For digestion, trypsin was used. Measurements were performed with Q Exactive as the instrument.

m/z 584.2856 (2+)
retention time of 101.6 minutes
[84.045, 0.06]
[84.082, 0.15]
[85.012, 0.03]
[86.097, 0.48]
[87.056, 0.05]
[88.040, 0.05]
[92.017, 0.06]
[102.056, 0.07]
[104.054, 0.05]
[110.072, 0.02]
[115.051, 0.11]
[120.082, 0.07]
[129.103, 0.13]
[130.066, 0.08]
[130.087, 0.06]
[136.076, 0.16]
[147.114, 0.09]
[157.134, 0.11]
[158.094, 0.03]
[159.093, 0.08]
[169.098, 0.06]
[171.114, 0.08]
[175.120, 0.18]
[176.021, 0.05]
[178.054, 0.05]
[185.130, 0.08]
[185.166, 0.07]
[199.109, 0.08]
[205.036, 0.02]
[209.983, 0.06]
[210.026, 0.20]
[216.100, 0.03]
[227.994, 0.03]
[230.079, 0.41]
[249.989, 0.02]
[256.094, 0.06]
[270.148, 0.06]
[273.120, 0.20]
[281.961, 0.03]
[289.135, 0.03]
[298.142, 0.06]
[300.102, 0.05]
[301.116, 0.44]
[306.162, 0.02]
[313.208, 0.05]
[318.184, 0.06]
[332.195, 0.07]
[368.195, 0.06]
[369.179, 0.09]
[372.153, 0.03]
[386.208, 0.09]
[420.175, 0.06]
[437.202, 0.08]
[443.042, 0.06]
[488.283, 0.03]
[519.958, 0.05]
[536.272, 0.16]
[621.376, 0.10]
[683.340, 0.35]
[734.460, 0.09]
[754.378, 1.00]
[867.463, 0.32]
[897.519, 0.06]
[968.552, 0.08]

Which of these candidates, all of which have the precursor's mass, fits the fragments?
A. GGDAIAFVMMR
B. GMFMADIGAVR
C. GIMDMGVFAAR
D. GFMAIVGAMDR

Choose A, GGDAIAFVMMR. Counting the matched b and y ions gives 10 for A, 1 for B, 2 for C and 1 for D.

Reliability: high
Fragment annotation:
* 175.120 = y1
* 306.162 = y2
* 437.202 = y3
* 536.272 = y4
* 683.340 = y5
* 754.378 = y6
* 867.463 = y7
* 115.051 = b2
* 230.079 = b3
* 301.116 = b4
* 158.094 = y1-NH3
* 289.135 = y2-NH3
* 420.175 = y3-NH3
* 369.179 = y6-NH3++
* 87.056 = a2
* 273.120 = a4
* 157.134 = internal AI-CO
* 185.130 = internal AI
* 318.184 = internal AFV
* 86.097 = imm. L/I
* 88.040 = imm. D
* 104.054 = imm. M
* 120.082 = imm. F